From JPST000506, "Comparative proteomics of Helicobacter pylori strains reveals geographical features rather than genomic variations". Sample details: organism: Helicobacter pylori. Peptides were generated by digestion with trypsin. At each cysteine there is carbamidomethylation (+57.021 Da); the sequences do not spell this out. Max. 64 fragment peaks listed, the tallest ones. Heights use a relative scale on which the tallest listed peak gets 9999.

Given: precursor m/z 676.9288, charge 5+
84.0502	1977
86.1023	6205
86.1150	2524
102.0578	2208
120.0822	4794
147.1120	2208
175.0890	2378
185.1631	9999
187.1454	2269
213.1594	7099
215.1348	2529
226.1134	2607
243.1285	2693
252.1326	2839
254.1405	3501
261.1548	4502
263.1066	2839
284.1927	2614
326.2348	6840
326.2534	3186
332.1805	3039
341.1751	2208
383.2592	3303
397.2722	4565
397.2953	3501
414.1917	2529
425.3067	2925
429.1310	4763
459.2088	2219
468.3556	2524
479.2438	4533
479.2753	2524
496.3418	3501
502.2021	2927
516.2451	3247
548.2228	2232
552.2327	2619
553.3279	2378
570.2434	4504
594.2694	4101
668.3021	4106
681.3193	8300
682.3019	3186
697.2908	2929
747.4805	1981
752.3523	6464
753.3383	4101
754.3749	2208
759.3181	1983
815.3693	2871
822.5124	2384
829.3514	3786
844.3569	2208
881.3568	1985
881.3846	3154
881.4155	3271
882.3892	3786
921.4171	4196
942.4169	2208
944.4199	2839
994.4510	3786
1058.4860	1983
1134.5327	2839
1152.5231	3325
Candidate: VILVAPTAGAGDLQTDWEDFLGTLESSDFANK (uncertain)
Peaks accounted for: y1 147.1120, y2 261.1548, y6 681.3193, b2 213.1594, b4 425.3067, b5 496.3418, b9 822.5124, y16-NH3^2 921.4171, b8-H2O 747.4805, a2 185.1631, a5 468.3556, imm. F 120.0822